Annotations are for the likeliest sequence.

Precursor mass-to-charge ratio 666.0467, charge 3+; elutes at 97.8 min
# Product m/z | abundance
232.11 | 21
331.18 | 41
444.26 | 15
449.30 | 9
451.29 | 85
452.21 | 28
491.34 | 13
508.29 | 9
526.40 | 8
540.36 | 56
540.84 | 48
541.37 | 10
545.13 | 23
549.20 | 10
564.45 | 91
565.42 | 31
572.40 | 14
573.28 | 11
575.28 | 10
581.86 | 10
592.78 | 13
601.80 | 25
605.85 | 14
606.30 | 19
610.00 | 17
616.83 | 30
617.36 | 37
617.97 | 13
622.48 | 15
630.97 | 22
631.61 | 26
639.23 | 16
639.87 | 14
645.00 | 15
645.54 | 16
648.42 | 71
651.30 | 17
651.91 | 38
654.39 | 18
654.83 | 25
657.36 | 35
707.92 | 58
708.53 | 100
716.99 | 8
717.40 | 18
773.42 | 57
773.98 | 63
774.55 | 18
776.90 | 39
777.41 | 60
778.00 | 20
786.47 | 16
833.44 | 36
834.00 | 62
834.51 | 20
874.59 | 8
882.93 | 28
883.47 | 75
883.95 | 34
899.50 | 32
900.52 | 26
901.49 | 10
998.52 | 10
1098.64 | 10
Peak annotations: 232.11 (y2) | 331.18 (y3) | 444.26 (y4) | 526.40 (y5-NH3) | 540.36 (b7-H2O++) | 549.20 (b7++) | 606.30 (b8++) | 657.36 (y6) | 777.41 (b11++) | 786.47 (y7) | 833.44 (b12++) | 883.47 (b13++) | 899.50 (y8) | 998.52 (b6 or y9)
Putative peptide: (tmtpro)-LFANM(ox)TVLENVLVGR
Probability: 90%
Modifications: a TMTpro tag on the N-terminus and oxidation on M5
Calculated monoisotopic mass: 1995.1148 Da
Mass error: +1.8 ppm
Intensity explained: 24%
Bond coverage: 6 of 14
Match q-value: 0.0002

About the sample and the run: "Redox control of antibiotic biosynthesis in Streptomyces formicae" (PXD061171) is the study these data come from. The material is from Streptomyces formicae. Sample conditions: material: whole-cell biomass; medium: SFM agar; time: 5 days growth. Peptides were produced with trypsin as the protease. Instrument used: Orbitrap Eclipse. Fragmentation used: CID. Fragment masses are of low resolution, good to about 0.5 m/z.